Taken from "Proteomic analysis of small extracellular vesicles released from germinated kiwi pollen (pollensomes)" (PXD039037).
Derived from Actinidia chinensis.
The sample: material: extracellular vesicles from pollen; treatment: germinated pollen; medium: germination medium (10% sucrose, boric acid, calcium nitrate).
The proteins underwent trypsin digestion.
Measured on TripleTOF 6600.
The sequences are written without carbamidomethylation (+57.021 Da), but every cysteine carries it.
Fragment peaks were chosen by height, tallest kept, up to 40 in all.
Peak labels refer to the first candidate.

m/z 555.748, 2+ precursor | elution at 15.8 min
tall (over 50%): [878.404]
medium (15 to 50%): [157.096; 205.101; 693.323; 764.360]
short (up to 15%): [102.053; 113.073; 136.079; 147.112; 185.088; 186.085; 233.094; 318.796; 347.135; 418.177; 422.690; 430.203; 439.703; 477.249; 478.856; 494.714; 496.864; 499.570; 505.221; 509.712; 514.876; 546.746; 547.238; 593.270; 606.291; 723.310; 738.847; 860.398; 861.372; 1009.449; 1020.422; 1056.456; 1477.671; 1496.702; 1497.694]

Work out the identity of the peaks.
{"147.112": "y1", "477.249": "y4", "606.291": "y5", "693.323": "y6", "764.360": "y7", "878.404": "y8", "439.703": "y8^2+", "1009.449": "y9", "505.221": "y9^2+", "233.094": "b2", "347.135": "b3", "418.177": "b4", "860.398": "y8-H2O", "861.372": "y8-NH3", "205.101": "a2", "546.746": "parent-H2O^2+", "547.238": "parent-NH3^2+", "102.053": "imm(E)"}

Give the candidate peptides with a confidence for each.
  TMNASECVAK (99%)

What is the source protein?
Heat shock 70 protein (CEY00_Acc22250, A0A2R6PSR0), residues 362 to 371; number of other genes with the same peptide: 2.

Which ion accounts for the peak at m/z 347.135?
Ion: b3. m/z: 347.135. Corresponds to the first 3 residues (TMN), charge 1+.

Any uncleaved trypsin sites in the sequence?
Missed sites: 0.